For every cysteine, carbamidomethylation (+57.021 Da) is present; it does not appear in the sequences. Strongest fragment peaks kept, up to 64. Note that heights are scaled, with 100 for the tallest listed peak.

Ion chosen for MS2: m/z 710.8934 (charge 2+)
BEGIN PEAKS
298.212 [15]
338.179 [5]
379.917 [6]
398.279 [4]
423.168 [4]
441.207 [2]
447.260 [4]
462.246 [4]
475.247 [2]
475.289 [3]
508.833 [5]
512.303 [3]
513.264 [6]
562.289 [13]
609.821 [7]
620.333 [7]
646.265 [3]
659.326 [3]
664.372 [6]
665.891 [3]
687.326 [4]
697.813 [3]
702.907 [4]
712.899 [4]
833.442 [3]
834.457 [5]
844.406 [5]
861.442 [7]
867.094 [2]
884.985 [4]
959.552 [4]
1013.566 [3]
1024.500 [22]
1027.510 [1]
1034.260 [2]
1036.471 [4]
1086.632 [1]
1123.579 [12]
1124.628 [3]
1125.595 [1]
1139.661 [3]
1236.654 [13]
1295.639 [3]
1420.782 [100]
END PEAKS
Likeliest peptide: AILVYCLLHYR
Confidence in the match: 99%
Modified residues: only the fixed ones
Elemental formula: C67H105N17O15S
Explained intensity: 62%
Backbone bonds with an ion: 6 of 10
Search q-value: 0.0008
Measured neutral mass: 1419.772 Da
Peaks accounted for:
- 1420.782: precursor
- 1024.500: y7
- 298.212: b3
- 1236.654: y9
- 562.289: y8(2+)
- 1123.579: y8
- 861.442: y6
- 338.179: y2
- 844.406: y6-17
- 423.168: internal VYC
- 475.247: y3

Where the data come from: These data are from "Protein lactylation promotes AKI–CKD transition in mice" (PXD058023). The specimen is from Mus musculus. Proteins were subjected to digestion with trypsin. Tandem mass spectra were obtained on timsTOF Pro. Processing: isotope clusters collapsed and converted to charge 1; other peaks left as measured.